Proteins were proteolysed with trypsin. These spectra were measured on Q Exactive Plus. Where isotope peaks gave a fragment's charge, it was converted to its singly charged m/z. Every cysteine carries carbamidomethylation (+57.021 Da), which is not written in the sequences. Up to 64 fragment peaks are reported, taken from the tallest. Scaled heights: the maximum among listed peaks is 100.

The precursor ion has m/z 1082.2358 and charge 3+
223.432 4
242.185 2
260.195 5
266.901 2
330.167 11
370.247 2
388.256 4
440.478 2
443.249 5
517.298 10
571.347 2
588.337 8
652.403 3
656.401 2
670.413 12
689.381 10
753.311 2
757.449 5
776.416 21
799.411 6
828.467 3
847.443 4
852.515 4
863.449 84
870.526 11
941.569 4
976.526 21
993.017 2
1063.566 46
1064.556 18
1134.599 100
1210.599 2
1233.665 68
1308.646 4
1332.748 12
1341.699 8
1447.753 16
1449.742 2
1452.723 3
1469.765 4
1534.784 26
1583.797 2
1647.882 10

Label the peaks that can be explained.
ion	m/z
y2 +IK	260.195
y3 +Q	388.256
y4 +E	517.298
y5 +A	588.337
y6 +T	689.381
y7 +S	776.416
y8 +S	863.449
y9 +I	976.526
y10 +S	1063.566
y11 +A	1134.599
y12 +V	1233.665
y13 +V	1332.748
y14 +D	1447.753
y15 +S	1534.784
y16 +L	1647.882
b3 +ITD	330.167
b4 +L	443.249
b5 +K	571.347
b6 +V	670.413
b7 +S	757.449
b8 +L	870.526
b9 +A	941.569
b13	1341.699
b14 +Q	1469.765
b15++ +Q	799.411
y2-H2O	242.185
y3-H2O	370.247
y28-NH3++	1449.742
b6-H2O	652.403
b8-H2O	852.515
b14-NH3	1452.723
b16-NH3++	847.443

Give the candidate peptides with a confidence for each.
#1 ITDLKVSLANNGDQQLSDVVASISSTAEQIK, firm

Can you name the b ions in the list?
b3, b4, b5, b6, b7, b8, b9, b13, b14 and b15.

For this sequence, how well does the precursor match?
Calculated m/z: 1082.2351; error: +0.7 ppm.

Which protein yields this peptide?
CARDB domain-containing protein (NVIE_028570, A0A060HUM0), residues 314 to 344.